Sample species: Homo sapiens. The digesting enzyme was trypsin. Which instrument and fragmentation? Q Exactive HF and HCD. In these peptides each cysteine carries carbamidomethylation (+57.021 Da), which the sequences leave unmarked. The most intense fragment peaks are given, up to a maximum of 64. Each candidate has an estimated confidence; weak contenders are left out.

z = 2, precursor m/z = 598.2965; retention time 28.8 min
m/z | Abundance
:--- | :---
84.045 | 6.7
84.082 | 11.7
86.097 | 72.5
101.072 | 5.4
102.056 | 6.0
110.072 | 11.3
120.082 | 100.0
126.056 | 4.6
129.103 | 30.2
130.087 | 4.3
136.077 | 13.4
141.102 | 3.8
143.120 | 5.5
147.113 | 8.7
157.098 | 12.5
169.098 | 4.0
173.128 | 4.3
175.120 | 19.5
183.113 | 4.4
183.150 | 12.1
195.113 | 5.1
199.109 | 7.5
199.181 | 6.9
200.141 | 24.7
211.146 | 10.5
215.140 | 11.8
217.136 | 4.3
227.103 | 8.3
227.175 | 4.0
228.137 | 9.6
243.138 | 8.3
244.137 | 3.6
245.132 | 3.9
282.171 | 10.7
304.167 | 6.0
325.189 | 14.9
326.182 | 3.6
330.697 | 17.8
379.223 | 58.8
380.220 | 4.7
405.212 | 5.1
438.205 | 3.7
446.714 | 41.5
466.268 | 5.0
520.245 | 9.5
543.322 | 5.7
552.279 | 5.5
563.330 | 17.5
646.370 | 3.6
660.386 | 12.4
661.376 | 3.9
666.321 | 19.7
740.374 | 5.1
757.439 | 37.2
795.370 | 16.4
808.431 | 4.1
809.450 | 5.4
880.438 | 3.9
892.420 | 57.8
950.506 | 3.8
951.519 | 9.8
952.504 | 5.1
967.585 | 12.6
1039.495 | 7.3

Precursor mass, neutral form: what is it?
Neutral mass: 1194.578 Da; formula: (m/z − 1.00728) × 2.

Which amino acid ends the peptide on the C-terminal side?
Arginine, i.e. R.

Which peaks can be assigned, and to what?
175.120 = y1 +R | 405.212 = y3 +TE | 552.279 = y4 +F | 666.321 = y5 +N | 795.370 = y6 +E | 446.714 = y7++ +P | 1039.495 = y8 +F | 520.245 = y8++ | 157.098 = b2 +GV | 304.167 = b3 +F | 892.420 = b8 | 438.205 = y7-NH3++ | 129.103 = a2 | 84.045 = immonium E-H2O | 102.056 = immonium E | 120.082 = immonium F

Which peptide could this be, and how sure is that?
GVFPENFTER - confident
Likely co-fragmented peptide: NLPLPPPPPPR, charge 2, m/z 597.86; its peaks: 228.137 = b2 | 325.189 = b3 | 563.330 = y5 | 660.386 = y6 | 757.439 = y7